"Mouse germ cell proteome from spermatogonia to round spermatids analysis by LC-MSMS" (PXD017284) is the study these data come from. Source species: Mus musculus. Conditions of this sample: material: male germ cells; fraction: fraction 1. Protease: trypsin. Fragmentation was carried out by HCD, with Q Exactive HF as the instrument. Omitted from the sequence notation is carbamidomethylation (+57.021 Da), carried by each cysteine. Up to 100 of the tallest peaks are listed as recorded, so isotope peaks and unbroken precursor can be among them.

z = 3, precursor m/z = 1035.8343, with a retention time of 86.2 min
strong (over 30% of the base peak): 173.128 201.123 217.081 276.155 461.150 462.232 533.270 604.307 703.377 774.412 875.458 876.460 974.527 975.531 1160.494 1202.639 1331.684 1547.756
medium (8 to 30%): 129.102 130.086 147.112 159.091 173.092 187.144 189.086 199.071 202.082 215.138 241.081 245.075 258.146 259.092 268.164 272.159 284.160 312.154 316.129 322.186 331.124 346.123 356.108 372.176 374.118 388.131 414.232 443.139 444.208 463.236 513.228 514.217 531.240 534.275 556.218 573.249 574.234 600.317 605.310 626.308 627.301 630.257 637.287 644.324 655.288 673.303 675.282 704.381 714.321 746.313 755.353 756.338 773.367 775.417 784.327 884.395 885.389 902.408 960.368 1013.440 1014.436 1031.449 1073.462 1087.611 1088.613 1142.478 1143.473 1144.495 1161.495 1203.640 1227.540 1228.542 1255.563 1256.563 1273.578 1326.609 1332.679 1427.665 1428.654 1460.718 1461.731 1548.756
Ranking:
1) TVSNELEEEELATLSEEDIVTAVAAWEK, 0.99
Molecular formula: C134H213N31O53; Calculated mass: 3104.4925 Da; Precursor error: -3.7 ppm; Intensity explained: 85%; Cleavages seen: 22 of 27; Protein: Methionine--tRNA ligase, cytoplasmic (Mars1, Q68FL6); Protein positions: 217-244; Protein's organism: Mus musculus; Measured neutral mass: 3104.481 Da; Order not shown by the fragments: T1-V2, S3-E5, A12-L14
Ions assigned:
- 129.102: y1-18
- 130.086: y1-17
- 147.112: y1
- 159.091: immonium W
- 173.092: int AT
- 173.128: a2
- 187.144: int TL-28
- 189.086: int SE-28
- 199.071: int SE-18
- 201.123: b2
- 202.082: int SN
- 215.138: int TL
- 217.081: int SE
- 241.081: int EE-18
- 245.075: int ED
- 258.146: y2-18
- 259.092: int EE
- 272.159: int VTA
- 276.155: y2
- 316.129: int WE
- 331.124: int SNE
- 346.123: int SEE
- 356.108: int EED-18
- 372.176: int ELE
- 374.118: int EED
- 388.131: int EEE
- 444.208: int SNEL
- 461.150: int SEED
- 462.232: y3
- 463.236: y3 iso1
- 513.228: b5-18
- 514.217: b5-17
- 531.240: b5
- 533.270: y4
- 534.275: y4 iso1
- 604.307: y5
- 605.310: y5 iso1
- 626.308: b6-18
- 627.301: b6-17
- 644.324: b6
- 703.377: y6
- 704.381: y6 iso1
- 755.353: b7-18
- 756.338: b7-17
- 773.367: b7
- 774.412: y7
- 775.417: y7 iso1
- 875.458: y8
- 876.460: y8 iso1
- 884.395: b8-18
- 902.408: b8
- 974.527: y9
- 975.531: y9 iso1
- 1013.440: b9-18
- 1014.436: b9-18 iso1
- 1031.449: b9
- 1087.611: y10
- 1088.613: y10 iso1
- 1142.478: b10-18
- 1143.473: b10-18 iso1
- 1160.494: b10
- 1161.495: b10 iso1
- 1202.639: y11
- 1203.640: y11 iso1
- 1255.563: b11-18
- 1256.563: b11-18 iso1
- 1273.578: b11
- 1326.609: b12-18
- 1331.684: y12
- 1332.679: y12 iso1
- 1460.718: y13
- 1461.731: y13 iso1
- 1547.756: y14
- 1548.756: y14 iso1